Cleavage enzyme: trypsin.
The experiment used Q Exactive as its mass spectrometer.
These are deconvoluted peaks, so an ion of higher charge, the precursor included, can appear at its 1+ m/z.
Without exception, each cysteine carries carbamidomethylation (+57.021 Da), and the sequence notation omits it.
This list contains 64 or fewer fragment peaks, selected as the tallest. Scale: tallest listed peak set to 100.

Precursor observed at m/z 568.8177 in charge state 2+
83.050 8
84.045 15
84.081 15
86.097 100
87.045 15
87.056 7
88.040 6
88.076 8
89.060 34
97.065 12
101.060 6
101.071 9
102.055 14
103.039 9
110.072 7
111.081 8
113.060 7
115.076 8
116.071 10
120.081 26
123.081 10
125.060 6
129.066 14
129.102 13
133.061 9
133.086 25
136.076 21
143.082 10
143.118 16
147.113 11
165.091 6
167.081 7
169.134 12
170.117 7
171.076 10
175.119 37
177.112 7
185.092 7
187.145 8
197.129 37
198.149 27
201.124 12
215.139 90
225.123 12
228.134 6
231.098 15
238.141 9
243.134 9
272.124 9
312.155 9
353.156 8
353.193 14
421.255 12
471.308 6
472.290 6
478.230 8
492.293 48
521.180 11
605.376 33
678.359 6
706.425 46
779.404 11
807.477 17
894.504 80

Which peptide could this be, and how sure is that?
ELSTTIAFVR
Confidence in the match: near certain
Next best: none in contention

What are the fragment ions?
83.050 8 ?
84.045 15 imm. E-18
84.081 15 ?
86.097 100 imm. L/I
87.045 15 ?
87.056 7 ?
88.040 6 ?
88.076 8 ?
89.060 34 ?
97.065 12 ?
101.060 6 ?
101.071 9 ?
102.055 14 a1
103.039 9 ?
110.072 7 ?
111.081 8 ?
113.060 7 ?
115.076 8 ?
116.071 10 ?
120.081 26 imm. F
123.081 10 ?
125.060 6 ?
129.066 14 ?
129.102 13 ?
133.061 9 ?
133.086 25 ?
136.076 21 ?
143.082 10 ?
143.118 16 ?
147.113 11 ?
165.091 6 ?
167.081 7 ?
169.134 12 ?
170.117 7 ?
171.076 10 ?
175.119 37 y1
177.112 7 ?
185.092 7 ?
187.145 8 ?
197.129 37 ?
198.149 27 ?
201.124 12 internal LS
215.139 90 a2
225.123 12 b2-18
228.134 6 ?
231.098 15 ?
238.141 9 ?
243.134 9 b2
272.124 9 ?
312.155 9 b3-18
353.156 8 ?
353.193 14 ?
421.255 12 y3
471.308 6 ?
472.290 6 ?
478.230 8 ?
492.293 48 y4
521.180 11 ?
605.376 33 y5
678.359 6 ?
706.425 46 y6
779.404 11 ?
807.477 17 y7
894.504 80 y8

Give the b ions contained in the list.
b2.

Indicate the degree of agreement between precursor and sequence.
By calculation the m/z is 568.8191, which means an error of -2.5 ppm.

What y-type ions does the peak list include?
y1, y3, y4, y5, y6, y7 and y8.

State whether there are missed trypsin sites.
Missed sites: 0.